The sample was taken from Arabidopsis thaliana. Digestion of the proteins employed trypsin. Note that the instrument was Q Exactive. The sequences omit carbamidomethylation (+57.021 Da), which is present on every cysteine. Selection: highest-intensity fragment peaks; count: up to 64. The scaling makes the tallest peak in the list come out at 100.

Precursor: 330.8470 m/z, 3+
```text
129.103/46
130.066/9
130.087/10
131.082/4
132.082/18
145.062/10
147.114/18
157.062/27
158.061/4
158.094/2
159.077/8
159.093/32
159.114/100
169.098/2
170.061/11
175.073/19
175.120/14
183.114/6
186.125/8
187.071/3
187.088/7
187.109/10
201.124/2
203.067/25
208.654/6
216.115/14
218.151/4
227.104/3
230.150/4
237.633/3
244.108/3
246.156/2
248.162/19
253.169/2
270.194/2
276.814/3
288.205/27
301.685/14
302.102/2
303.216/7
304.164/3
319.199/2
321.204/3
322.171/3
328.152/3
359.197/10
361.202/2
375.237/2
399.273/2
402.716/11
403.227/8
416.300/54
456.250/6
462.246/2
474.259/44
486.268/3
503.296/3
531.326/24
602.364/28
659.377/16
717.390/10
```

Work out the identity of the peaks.
129.103 y1-H2O; 130.087 y1-NH3; 147.114 y1; 159.077 int DA-CO; 159.114 a2; 169.098 b2-H2O; 175.073 int SD-CO; 187.071 int DA; 187.109 b2; 203.067 int SD; 208.654 y3(2+); 270.194 int IR; 301.685 y5(2+); 302.102 int DAD; 303.216 y2; 359.197 y6(2+); 399.273 y3-NH3; 402.716 y7(2+); 416.300 y3; 531.326 y4; 602.364 y5; 717.390 y6

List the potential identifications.
SVSDADIRK
Confidence: 0.99

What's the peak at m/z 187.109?
That's b2 at m/z 187.109, in other words the first 2 residues (SV), charge 1+.

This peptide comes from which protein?
Cell division control protein 48 homolog A (CDC48A, P54609), residues 750 to 758 (not unique: other genes encoding it, 7).

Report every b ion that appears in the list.
b2.

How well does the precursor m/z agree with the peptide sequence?
Error in ppm: +5.0 (calculated m/z 330.8453).